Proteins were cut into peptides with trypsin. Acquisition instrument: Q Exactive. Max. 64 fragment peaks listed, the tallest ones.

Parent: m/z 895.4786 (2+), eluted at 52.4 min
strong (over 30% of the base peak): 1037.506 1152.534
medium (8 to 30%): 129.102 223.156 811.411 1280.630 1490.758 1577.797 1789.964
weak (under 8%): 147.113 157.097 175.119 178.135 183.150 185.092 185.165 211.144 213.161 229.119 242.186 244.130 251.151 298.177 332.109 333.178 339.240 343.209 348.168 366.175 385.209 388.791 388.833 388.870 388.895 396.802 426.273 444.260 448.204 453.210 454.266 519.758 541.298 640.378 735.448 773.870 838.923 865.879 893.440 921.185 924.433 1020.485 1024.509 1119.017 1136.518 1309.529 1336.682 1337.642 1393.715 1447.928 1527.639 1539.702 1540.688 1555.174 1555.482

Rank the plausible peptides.
IVSPLKDPEGYFTPAR
Match probability: 99%

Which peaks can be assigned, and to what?
int(SP-CO) at 157.097, y1 at 175.119, int(PL-CO) at 183.150, int(SP) at 185.092, a2 at 185.165, int(PL) at 211.144, b2 at 213.161, int(LK) at 242.186, int(KD) at 244.130, int(SPL) at 298.177, int(PLK) at 339.240, y3 at 343.209, int(SPLK) at 426.273, y4 at 444.260, int(PLKD) at 454.266, b7-H2O at 735.448, y7 at 811.411, y9-NH3 at 1020.485, y9 at 1037.506, y10 at 1152.534, y11 at 1280.630, y12 at 1393.715, y13 at 1490.758, y14 at 1577.797

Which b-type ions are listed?
b2.

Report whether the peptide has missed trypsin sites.
Total missed: 1 (after K6).

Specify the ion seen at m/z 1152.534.
The annotation at m/z 1152.534 is y10, which stands for the last 10 residues (DPEGYFTPAR), charge 1+.

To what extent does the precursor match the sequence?
The error is +0.9 ppm, given a calculated m/z of 895.4778.